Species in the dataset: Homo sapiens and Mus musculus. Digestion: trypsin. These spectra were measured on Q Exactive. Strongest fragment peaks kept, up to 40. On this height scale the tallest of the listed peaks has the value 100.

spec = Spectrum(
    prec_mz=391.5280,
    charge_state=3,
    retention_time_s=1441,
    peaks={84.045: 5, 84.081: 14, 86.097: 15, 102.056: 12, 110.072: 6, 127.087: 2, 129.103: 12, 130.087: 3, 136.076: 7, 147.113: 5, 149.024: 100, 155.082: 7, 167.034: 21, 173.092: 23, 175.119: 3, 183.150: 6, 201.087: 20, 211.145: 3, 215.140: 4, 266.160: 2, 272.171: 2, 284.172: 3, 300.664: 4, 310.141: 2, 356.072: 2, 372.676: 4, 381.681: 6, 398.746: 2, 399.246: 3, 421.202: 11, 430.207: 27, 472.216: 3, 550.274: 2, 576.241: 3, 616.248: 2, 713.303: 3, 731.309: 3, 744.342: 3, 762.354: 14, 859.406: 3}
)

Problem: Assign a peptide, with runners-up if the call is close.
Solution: AELPPDHEHK
ID confidence: confident
Competing matches: none

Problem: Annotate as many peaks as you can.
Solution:
  430.207 y(7) 2+
  173.092 a(2)
  201.087 b(2)
  86.097 L/I immonium
  762.354 y(6)
  84.081 K-NH3 immonium
  129.103 y(1)-H2O
  102.056 E immonium
  421.202 y(7)-H2O 2+
  110.072 H immonium
  381.681 y(6) 2+
  84.045 E-H2O immonium
  147.113 y(1)
  372.676 y(6)-H2O 2+
  130.087 y(1)-NH3
  744.342 y(6)-H2O
  284.172 y(2)
  713.303 int PPDHEH
  859.406 y(7)
  576.241 int PPDHE
  266.160 y(2)-H2O
  550.274 y(4)
  616.248 int PDHEH
  310.141 int PPD

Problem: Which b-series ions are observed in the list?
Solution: b2.

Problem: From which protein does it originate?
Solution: Synaptojanin-2 (SYNJ2, O15056, Homo sapiens), residues 1461 to 1470.